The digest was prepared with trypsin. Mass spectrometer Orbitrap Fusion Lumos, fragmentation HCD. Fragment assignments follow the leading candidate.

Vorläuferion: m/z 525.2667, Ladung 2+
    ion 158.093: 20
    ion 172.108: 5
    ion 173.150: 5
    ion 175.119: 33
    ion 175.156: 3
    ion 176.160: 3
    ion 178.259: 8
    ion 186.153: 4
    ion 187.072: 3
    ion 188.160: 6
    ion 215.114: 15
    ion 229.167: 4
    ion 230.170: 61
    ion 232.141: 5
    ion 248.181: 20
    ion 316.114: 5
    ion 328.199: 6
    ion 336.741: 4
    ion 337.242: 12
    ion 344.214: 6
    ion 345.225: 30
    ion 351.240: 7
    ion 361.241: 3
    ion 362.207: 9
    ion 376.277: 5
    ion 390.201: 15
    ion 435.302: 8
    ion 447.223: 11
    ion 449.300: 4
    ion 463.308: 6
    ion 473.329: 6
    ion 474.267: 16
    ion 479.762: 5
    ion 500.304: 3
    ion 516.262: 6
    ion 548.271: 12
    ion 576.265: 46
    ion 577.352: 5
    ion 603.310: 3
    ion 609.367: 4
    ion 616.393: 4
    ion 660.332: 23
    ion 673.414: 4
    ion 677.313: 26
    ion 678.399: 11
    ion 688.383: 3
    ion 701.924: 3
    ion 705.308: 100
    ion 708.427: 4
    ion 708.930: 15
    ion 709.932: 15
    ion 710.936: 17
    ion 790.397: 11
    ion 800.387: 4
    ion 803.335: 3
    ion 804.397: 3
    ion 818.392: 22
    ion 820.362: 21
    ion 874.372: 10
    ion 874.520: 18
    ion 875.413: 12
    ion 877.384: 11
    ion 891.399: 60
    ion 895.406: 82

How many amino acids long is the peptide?
A total of 7 residues.

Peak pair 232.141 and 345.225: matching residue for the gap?
Peak-to-peak difference 113.084; matches leucine or isoleucine (L/I), residue mass 113.084.

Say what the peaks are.
y1 = 175.119 | y2 = 232.141 | y3 = 345.225 | y4 = 474.267 | y5 = 603.310 | y6 = 660.332 | b1 = 390.201 | b2 = 447.223 | b3 = 576.265 | b4 = 705.308 | b5 = 818.392 | b6 = 875.413 | y1-NH3 = 158.093 | y2-NH3 = 215.114 | y3-NH3 = 328.199 | b5-H2O = 800.387 | a1 = 362.207 | a3 = 548.271 | a4 = 677.313 | a5 = 790.397 | precursor-H2O^2+ = 516.262 | int GE = 187.072 | int GEE = 316.114 | whole tag = 230.170

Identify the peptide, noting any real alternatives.
[+229.1629]-C[+57.0215]GEELGR [confident, 99%]

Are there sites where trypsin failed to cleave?
Zero.

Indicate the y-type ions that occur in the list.
y1, y2, y3, y4, y5 and y6.

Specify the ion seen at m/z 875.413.
The peak at m/z 875.413 belongs to b6, i.e. the first 6 residues (CGEELG), charge 1+.

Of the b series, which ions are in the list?
b1, b2, b3, b4, b5 and b6.